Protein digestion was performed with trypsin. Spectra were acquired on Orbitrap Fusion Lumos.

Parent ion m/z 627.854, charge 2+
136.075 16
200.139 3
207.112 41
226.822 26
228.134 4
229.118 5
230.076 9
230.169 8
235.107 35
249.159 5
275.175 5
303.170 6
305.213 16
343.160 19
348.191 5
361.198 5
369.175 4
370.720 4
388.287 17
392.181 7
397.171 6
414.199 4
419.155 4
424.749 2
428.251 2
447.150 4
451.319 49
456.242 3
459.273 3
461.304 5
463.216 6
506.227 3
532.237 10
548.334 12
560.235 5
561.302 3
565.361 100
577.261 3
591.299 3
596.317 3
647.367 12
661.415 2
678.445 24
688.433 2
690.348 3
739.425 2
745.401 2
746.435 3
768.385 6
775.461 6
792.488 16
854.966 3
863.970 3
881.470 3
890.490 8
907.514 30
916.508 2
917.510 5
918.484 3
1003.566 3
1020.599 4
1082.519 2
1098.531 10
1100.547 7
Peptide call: AYIDNLNK(tmtpro) (possible) / AYLDNLNK(tmtpro) (possible)
Mass alone cannot separate the I and L versions.
Peaks accounted for (best match):
| m/z | ion |
|---|---|
| 565.361 | y2 |
| 451.319 | y1 |
| 207.112 | a2 |
| 235.107 | b2 |
| 907.514 | y5 |
| 678.445 | y3 |
| 343.160 | internal IDN |
| 792.488 | y4 |
| 305.213 | intact tag |
| 136.075 | Y immonium |
| 548.334 | y2-NH3 |
| 230.076 | internal DN |
| 890.490 | y5-NH3 |
| 392.181 | internal YID |
| 463.216 | b4 |
| 775.461 | y4-NH3 |
| 560.235 | b5-NH3 |
| 348.191 | b3 |
| 229.118 | internal ID |
| 1020.599 | y6 |
| 228.134 | internal NL |
| 200.139 | internal NL-CO |
| 506.227 | internal YIDN |
| 1003.566 | y6-NH3 |
| 577.261 | b5 |
| 456.242 | internal IDNL |
| 690.348 | b6 |
| 661.415 | y3-NH3 |